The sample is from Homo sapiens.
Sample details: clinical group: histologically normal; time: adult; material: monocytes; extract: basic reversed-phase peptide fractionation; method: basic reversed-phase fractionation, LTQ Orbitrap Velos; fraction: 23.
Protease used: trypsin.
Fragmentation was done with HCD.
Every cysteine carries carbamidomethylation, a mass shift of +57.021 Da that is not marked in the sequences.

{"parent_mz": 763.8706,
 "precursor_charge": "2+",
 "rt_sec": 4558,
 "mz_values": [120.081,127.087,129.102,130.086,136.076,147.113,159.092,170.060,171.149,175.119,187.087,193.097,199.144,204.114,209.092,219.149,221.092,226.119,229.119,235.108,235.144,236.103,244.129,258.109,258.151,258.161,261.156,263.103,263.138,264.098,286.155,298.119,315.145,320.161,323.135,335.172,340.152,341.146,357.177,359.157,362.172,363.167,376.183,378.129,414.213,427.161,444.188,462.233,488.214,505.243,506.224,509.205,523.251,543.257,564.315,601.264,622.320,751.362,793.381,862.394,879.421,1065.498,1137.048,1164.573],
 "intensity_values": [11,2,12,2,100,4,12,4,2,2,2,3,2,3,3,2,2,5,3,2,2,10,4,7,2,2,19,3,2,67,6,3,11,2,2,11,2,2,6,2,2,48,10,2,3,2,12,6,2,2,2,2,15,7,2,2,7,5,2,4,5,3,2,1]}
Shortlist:
- [Carbamyl]-GYVVWQEVFDNK (99%)
Elemental formula: C71H99N17O21
Calculated mass: 1525.7201 Da
Source protein: Beta-hexosaminidase subunit alpha (HEXA, P06865)
Position in protein: 369-380
Species: Homo sapiens
Neutral mass: 1525.727 Da
Assignments: [(120.081, "Imm-F"), (129.102, "y1-H2O"), (130.086, "y1-NH3"), (136.076, "Imm-Y"), (147.113, "y1"), (159.092, "Imm-W"), (171.149, "int. VV-CO"), (199.144, "int. VV"), (229.119, "int. EV"), (235.108, "int. FD-CO"), (235.144, "int. YV-CO"), (236.103, "a2"), (244.129, "y2-NH3"), (258.109, "int. QE"), (258.161, "int. VW-CO"), (261.156, "y2"), (263.103, "int. FD"), (263.138, "int. YV"), (264.098, "b2"), (286.155, "int. VW"), (315.145, "int. WQ"), (335.172, "a3"), (357.177, "int. QEV"), (359.157, "y3-NH3"), (362.172, "int. VFD"), (363.167, "b3"), (376.183, "y3"), (414.213, "int. VWQ"), (444.188, "int. WQE"), (462.233, "b4"), (505.243, "y4-H2O"), (506.224, "y4-NH3"), (523.251, "y4"), (543.257, "int. VWQE"), (622.320, "y5"), (751.362, "y6"), (862.394, "y7-NH3"), (879.421, "y7"), (1065.498, "y8"), (1164.573, "y9")]